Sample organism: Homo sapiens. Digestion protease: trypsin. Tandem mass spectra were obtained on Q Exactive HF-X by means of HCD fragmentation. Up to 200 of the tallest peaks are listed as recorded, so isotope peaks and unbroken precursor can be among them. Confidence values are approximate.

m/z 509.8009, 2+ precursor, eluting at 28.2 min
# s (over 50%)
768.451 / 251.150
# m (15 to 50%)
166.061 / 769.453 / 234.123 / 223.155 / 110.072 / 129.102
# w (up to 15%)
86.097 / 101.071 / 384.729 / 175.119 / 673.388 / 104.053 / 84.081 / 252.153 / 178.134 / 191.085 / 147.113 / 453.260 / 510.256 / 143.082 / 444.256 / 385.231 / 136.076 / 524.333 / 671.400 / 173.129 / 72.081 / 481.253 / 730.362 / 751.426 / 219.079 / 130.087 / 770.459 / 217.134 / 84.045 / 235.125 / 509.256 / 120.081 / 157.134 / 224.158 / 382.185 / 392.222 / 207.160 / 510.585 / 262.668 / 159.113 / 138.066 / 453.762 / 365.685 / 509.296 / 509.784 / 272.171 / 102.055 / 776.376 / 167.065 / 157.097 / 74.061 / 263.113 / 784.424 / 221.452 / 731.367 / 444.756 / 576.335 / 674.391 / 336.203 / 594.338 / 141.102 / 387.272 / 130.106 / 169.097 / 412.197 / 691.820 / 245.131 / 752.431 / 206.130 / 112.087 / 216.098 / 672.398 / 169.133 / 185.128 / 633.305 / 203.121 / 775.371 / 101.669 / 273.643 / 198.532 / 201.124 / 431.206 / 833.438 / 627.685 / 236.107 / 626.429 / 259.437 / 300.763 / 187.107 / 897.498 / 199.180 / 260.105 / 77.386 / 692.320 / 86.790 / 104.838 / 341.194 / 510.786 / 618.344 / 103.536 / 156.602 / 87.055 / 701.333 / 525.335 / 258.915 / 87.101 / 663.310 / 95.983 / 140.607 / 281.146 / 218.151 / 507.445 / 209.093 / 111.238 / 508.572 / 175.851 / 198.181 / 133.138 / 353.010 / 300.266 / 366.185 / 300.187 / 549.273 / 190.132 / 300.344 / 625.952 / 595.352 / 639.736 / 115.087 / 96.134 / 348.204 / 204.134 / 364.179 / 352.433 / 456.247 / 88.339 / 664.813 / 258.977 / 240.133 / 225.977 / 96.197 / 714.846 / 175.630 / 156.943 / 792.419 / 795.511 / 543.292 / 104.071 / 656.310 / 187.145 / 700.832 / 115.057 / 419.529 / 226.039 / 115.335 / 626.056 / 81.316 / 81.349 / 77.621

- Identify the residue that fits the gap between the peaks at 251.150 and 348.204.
  They sit 97.054 apart, and that matches proline (P) (residue mass 97.053).

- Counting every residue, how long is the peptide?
  The peptide has 8 residues.

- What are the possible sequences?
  {"LHPFHVIR": 0.99}

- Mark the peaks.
  175.119 y(1) | 387.272 y(3) | 524.333 y(4) | 262.668 y(4)++ | 671.400 y(5) | 336.203 y(5)++ | 768.451 y(6) | 384.729 y(6)++ | 453.260 y(7)++ | 251.150 b(2) | 348.204 b(3) | 751.426 y(6)-NH3 | 223.155 a(2) | 217.134 internal PF-CO | 245.131 internal PF | 382.185 internal HPF | 481.253 internal PFHV | 594.338 internal PFHVI | 72.081 imm(V) | 86.097 imm(L/I) | 110.072 imm(H) | 112.087 imm(R-NH3) | 120.081 imm(F) | 87.101 imm(L/I) isotope | 224.158 a(2) isotope | 252.153 b(2) isotope | 385.231 y(6)++ isotope | 453.762 y(7)++ isotope | 525.335 y(4) isotope | 672.398 y(5) isotope | 752.431 y(6)-NH3 isotope | 769.453 y(6) isotope | 770.459 y(6) 2nd isotope